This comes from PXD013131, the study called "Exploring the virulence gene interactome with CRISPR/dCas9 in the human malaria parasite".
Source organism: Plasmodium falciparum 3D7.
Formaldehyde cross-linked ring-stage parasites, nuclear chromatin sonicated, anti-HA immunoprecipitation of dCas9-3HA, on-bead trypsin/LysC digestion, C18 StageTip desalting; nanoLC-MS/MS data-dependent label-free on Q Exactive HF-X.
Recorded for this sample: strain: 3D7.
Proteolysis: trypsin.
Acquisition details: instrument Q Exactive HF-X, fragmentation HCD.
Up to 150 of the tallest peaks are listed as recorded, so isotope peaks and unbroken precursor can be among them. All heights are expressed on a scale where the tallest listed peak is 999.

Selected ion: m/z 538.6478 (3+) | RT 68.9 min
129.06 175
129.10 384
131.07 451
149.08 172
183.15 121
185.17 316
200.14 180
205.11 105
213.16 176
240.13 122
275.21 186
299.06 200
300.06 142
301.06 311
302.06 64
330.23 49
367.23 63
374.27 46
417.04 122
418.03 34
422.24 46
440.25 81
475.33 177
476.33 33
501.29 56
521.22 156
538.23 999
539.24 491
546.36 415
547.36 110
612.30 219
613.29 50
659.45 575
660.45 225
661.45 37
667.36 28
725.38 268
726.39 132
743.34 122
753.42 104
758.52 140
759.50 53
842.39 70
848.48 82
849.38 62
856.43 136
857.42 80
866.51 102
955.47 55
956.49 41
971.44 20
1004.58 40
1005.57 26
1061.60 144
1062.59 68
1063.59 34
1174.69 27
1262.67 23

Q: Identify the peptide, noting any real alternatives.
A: LPAASLGDMVLATVKK
Conf.: 99%

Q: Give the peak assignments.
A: y6 659.45, y5 546.36, y1-H2O 129.10, b8 725.38, y6+i 660.45, y2 275.21, y4 475.33, y10 1061.60, y7 758.52, b9 856.43, b8+i 726.39, PAA internal 240.13, a2 183.15, y5+i 547.36, b5 440.25, y6^2 330.23, b5-H2O 422.24, y3 374.27, y9 1004.58, y4+i 476.33, y11 1174.69